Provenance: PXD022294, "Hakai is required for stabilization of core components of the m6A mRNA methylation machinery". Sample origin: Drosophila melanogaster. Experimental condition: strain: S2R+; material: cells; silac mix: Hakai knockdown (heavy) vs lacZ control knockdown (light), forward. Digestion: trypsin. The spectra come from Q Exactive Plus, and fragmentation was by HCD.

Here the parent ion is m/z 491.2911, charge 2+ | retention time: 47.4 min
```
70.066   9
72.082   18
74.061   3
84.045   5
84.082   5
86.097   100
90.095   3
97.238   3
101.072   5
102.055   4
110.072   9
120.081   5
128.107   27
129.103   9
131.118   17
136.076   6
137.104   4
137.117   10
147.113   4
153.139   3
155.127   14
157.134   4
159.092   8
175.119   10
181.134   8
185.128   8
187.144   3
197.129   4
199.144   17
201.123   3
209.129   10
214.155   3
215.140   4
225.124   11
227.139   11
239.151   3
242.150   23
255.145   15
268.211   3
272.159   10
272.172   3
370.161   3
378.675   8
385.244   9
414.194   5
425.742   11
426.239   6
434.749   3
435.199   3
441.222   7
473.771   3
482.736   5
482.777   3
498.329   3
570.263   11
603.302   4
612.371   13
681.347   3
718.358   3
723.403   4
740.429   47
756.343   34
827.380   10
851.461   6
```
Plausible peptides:
* LQQNLLSR(+10.01): confident
Modifications: a heavy SILAC label on R8
Molecular formula: C35[13C]6H74N10[15N]4O13
Precursor error: +3.5 ppm
Matched intensity: 43%
Bonds covered: 7 of 7
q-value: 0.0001
Precursor neutral mass: 980.568 Da
Residues the ladder does not order: none
Ion assignments: immonium Q-NH3 84.045 | immonium L/I 86.097 | immonium Q 101.072 | y1 185.128 | int(LS) 201.123 | a2 214.155 | b2-NH3 225.124 | b2 242.150 | y2 272.159 | y3 385.244 | y7-H2O(2+) 425.742 | y7-NH3(2+) 426.239 | y7(2+) 434.749 | precursor-NH3(2+) 482.777 | y4 498.329 | y5 612.371 | y6-NH3 723.403 | y6 740.429 | y7-NH3 851.461